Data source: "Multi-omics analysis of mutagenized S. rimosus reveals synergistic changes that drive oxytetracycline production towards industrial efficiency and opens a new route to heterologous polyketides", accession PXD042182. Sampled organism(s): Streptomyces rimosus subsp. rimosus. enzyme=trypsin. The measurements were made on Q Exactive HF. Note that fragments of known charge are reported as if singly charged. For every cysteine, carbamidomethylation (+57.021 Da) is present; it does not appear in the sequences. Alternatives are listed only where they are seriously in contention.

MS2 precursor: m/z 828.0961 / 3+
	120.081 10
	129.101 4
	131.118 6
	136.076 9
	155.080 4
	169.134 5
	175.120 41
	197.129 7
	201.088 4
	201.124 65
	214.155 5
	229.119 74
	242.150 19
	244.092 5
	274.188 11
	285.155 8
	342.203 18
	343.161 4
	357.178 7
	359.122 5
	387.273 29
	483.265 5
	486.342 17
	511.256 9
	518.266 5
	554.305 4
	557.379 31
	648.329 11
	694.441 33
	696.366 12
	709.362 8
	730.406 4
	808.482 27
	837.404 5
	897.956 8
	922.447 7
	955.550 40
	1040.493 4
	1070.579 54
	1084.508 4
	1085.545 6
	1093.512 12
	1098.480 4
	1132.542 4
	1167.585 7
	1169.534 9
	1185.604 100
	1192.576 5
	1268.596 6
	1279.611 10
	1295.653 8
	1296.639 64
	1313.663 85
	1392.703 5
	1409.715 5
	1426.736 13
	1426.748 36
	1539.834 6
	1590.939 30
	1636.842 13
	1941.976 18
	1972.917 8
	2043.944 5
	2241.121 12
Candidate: QLAEVFGPQGVLRPDADDIANTR
Reliability: tentative, 60%
Could also be: other (tentative, 40%)
Measured neutral mass: 2481.266 Da
Fragment annotation:
	120.081 10 F immonium
	129.101 4 none
	131.118 6 none
	136.076 9 none
	155.080 4 none
	169.134 5 none
	175.120 41 y1+
	197.129 7 none
	201.088 4 none
	201.124 65 none
	214.155 5 a2+
	229.119 74 none
	242.150 19 b2+
	244.092 5 none
	274.188 11 none
	285.155 8 none
	342.203 18 none
	343.161 4 none
	357.178 7 none
	359.122 5 none
	387.273 29 none
	483.265 5 none
	486.342 17 none
	511.256 9 none
	518.266 5 none
	554.305 4 none
	557.379 31 none
	648.329 11 none
	694.441 33 none
	696.366 12 none
	709.362 8 none
	730.406 4 none
	808.482 27 none
	837.404 5 none
	897.956 8 y17++
	922.447 7 none
	955.550 40 none
	1040.493 4 none
	1070.579 54 none
	1084.508 4 none
	1085.545 6 y20++
	1093.512 12 none
	1098.480 4 none
	1132.542 4 none
	1167.585 7 none
	1169.534 9 none
	1185.604 100 none
	1192.576 5 none
	1268.596 6 none
	1279.611 10 none
	1295.653 8 none
	1296.639 64 none
	1313.663 85 none
	1392.703 5 none
	1409.715 5 none
	1426.736 13 none
	1426.748 36 none
	1539.834 6 none
	1590.939 30 none
	1636.842 13 none
	1941.976 18 y18+
	1972.917 8 none
	2043.944 5 none
	2241.121 12 y21+